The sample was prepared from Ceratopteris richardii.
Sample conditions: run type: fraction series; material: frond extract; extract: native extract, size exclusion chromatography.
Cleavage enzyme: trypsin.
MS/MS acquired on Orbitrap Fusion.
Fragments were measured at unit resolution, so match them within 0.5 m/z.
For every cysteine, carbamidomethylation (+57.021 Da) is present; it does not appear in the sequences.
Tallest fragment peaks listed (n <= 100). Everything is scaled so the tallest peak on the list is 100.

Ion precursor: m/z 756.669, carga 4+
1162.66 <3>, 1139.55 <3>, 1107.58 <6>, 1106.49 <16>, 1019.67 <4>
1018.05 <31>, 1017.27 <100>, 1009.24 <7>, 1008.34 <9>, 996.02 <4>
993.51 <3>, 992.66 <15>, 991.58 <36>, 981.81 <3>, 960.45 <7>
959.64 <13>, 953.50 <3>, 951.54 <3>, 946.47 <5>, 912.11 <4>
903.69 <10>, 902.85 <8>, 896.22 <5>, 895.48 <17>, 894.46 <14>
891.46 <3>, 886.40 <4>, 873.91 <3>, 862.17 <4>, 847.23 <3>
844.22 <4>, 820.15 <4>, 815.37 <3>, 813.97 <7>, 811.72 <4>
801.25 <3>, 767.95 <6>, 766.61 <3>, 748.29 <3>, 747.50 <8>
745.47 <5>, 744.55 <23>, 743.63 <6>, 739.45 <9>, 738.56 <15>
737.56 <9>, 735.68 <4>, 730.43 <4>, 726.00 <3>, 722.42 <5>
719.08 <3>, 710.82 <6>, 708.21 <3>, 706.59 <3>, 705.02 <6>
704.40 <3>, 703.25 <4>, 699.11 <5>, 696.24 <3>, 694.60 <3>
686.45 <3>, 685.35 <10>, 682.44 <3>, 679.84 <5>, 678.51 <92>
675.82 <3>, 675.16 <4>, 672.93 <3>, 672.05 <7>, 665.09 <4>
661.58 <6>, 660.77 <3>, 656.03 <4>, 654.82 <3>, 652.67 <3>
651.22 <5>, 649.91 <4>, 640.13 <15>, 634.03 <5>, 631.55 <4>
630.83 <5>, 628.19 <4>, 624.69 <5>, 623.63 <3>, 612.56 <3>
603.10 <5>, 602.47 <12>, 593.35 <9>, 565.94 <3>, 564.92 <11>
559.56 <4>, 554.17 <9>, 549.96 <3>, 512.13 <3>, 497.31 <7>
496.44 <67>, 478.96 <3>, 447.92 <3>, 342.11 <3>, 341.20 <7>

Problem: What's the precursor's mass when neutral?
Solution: 3022.647 Da, which is the difference m/z − 1.00728 multiplied by 4.

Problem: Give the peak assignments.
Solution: y3 = 341.20, y9++ = 496.44, y10++ = 554.17, b15+++ = 564.92, b16+++ = 602.47, b17+++ = 640.13, b18+++ = 678.51, b6 = 682.44, y8 = 894.46, b24+++ = 895.48, b17++ = 959.64, y9 = 991.58, y9 M+1 = 992.66, b18-H2O++ or b18-NH3++ = 1008.34, b18++ = 1017.27, y10 = 1106.49

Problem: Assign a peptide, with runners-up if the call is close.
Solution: {"EGRPIEKPIYNHVTGLLDPPETILPPK": 0.99}

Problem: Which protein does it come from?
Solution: Phosphoribulokinase (KP509_37G044300, A0A8T2Q8H4), residues 156 to 182.

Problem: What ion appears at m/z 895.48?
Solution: The peak at m/z 895.48 belongs to b24+++, i.e. the first 24 residues (EGRPIEKPIYNHVTGLLDPPETIL), charge 3+.

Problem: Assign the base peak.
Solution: The peak at m/z 1017.27 is b18++: the first 18 residues (EGRPIEKPIYNHVTGLLD), charge 2+.

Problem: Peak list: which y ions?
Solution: y3, y8, y9 and y10.